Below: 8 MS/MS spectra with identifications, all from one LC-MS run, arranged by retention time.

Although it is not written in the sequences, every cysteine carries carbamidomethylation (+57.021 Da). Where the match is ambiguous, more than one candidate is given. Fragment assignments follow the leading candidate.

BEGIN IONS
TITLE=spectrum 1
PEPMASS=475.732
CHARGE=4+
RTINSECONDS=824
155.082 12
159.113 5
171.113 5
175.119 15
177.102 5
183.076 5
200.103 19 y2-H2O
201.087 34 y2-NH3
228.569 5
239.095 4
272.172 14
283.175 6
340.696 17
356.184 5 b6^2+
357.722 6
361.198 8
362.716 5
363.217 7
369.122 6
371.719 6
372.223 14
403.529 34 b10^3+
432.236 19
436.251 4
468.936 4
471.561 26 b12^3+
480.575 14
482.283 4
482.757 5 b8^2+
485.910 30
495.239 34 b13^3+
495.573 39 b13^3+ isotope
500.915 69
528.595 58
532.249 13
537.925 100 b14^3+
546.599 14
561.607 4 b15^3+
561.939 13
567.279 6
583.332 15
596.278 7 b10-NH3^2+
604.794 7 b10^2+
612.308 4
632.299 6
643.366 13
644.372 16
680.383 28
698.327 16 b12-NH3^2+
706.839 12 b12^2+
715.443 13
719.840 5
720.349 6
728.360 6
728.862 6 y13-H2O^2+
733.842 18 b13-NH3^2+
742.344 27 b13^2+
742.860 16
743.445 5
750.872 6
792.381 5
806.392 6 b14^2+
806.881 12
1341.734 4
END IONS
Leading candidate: GDRPERPREDFGAQAQA
Match confidence: highly likely
Calculated monoisotopic mass: 1898.8983 Da
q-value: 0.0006
Order not shown by the fragments: G1-R6, P7-R8, E9-D10, F11-G12, Q16-A17
Probable second peptide in the scan: GFRPGKVPTAHVR (3+), giving y1 175.12, b3 361.20, y4 482.28, y5 583.33, b6 643.37, y6 680.38

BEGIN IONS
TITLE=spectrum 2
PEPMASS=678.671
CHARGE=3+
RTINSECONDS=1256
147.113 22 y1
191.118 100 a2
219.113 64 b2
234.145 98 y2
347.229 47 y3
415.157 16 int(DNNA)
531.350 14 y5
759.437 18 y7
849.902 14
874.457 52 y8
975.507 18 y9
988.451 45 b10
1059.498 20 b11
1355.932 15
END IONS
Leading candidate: AFVNRGDNGGATDNNAIISK
Match confidence: highly likely
Calculated monoisotopic mass: 2032.9926 Da
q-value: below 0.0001
Order not shown by the fragments: A1-F2, V3-G10, A16-I17

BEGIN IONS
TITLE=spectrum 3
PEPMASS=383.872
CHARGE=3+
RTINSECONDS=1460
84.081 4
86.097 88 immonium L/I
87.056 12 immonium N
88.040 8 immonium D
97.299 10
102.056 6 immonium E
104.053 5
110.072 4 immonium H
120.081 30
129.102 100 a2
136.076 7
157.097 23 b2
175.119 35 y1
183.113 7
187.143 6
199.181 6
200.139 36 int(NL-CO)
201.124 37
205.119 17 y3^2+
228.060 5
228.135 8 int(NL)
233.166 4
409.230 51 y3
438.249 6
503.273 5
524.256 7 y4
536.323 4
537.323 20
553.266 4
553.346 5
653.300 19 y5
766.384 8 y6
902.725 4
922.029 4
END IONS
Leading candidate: GVNLLEDPHR
Match confidence: almost certain
Calculated monoisotopic mass: 1148.5938 Da
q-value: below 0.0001
Order not shown by the fragments: G1-V2, N3-L4, P8-H9

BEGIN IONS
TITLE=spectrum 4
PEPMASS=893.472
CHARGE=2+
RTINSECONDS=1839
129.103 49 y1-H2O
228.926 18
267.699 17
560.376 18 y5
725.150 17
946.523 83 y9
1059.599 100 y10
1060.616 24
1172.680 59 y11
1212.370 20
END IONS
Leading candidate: ANQDNALLGEEAATLKK
Match confidence: highly likely
Calculated monoisotopic mass: 1784.9268 Da
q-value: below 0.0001
Order not shown by the fragments: A1-A6, G9-A12, A13-K17

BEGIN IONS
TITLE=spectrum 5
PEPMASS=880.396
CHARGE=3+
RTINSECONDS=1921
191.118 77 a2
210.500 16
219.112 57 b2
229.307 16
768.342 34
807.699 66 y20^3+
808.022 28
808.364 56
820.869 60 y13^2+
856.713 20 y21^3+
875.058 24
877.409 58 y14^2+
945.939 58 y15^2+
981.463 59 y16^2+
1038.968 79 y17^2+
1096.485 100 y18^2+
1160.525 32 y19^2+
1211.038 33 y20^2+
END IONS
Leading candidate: AFTQDDAHIFCREEQVTEESAR
Match confidence: highly likely
Calculated monoisotopic mass: 2638.1718 Da
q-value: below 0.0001
Order not shown by the fragments: F10-R22

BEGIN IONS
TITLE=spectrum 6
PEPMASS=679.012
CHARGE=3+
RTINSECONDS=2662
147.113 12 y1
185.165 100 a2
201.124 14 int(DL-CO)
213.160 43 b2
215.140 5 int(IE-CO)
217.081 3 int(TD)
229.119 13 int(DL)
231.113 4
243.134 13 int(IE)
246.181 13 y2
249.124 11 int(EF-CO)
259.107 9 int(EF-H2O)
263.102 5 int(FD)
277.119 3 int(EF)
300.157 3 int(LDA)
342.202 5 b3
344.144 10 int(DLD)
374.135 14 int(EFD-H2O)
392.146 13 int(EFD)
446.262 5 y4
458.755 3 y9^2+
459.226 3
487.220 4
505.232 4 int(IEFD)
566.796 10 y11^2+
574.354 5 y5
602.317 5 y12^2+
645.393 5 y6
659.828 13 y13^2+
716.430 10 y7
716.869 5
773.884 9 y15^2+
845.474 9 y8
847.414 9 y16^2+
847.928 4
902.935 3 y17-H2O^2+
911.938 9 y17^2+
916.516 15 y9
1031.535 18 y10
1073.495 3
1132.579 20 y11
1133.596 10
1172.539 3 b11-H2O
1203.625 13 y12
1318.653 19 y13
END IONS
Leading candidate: VIEFDLDATDAEAAKAEVK
Match confidence: almost certain
Calculated monoisotopic mass: 2034.0157 Da
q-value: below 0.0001
Order not shown by the fragments: V1-I2, D5-L6, A16-E17

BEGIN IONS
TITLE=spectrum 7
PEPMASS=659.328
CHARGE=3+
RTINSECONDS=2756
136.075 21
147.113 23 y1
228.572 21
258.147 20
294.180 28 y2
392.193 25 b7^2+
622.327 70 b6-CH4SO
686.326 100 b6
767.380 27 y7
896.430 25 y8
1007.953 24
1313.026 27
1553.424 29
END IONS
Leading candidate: VM(+15.99)RPGEPPTVEAAEAMFK
Match confidence: highly likely
Calculated monoisotopic mass: 1974.9543 Da
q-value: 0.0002
Order not shown by the fragments: V1-E6, P8-V10, A12-M16

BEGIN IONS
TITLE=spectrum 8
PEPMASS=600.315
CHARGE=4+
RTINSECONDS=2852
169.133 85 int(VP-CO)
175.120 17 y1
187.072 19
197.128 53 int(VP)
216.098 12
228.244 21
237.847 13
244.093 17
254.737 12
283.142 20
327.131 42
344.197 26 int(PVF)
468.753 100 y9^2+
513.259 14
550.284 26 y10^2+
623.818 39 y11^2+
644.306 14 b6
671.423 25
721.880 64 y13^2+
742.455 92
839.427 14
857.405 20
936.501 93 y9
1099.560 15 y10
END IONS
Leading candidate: QAALEMVGGVPVFYPEAHKGAAR
Match confidence: highly likely
Calculated monoisotopic mass: 2397.2263 Da
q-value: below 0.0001
Order not shown by the fragments: Q1-M6, V7-V10, P11-V12, P15-A22

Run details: This sample is of Caulobacter vibrioides origin. Experimental condition: strain: NA1000 derivative; material: cells; extract: anti-FLAG co-immunoprecipitation after formaldehyde crosslinking. The proteins had been digested by trypsin. Fragmentation: HCD; instrument: Q Exactive Plus.